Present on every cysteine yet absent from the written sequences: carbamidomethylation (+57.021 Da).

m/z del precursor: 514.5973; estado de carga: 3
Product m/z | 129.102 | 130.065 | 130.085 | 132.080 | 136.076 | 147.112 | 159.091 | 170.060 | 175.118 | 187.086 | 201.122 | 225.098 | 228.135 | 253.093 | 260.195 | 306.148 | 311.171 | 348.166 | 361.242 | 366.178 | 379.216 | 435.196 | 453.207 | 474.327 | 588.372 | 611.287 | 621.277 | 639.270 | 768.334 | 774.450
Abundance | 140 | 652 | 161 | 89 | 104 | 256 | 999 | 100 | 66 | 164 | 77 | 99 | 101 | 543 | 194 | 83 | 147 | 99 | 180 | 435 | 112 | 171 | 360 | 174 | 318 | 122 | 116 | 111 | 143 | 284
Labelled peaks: y1-H2O at 129.10, y1-NH3 at 130.09, y1 at 147.11, W immonium at 159.09, int LS at 201.12, a2 at 225.10, int NL at 228.14, b2 at 253.09, y2 at 260.20, b3-H2O at 348.17, y3 at 361.24, b3 at 366.18, y6-NH3^2 at 379.22, b4-H2O at 435.20, b4 at 453.21, y4 at 474.33, y5 at 588.37, b5-H2O at 621.28, b6 at 768.33, y6 at 774.45
Putative IDs:
#1 DHLSWEWNLTIK	near certain, 99%
Modified residues: none
Chemical formula: C72H104N18O20
Mass error: +1.7 ppm
Measured neutral mass: 1540.770 Da
Cleavage: one end was not made by the enzyme

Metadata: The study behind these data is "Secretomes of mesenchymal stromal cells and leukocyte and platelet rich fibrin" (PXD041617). Organism of origin: Homo sapiens. Experimental condition: material: L-PRF conditioned medium; extract: conditioned medium, 3 kDa ultrafiltration. The proteins underwent trypsin digestion. How were the spectra acquired? On LTQ Orbitrap Elite, using HCD.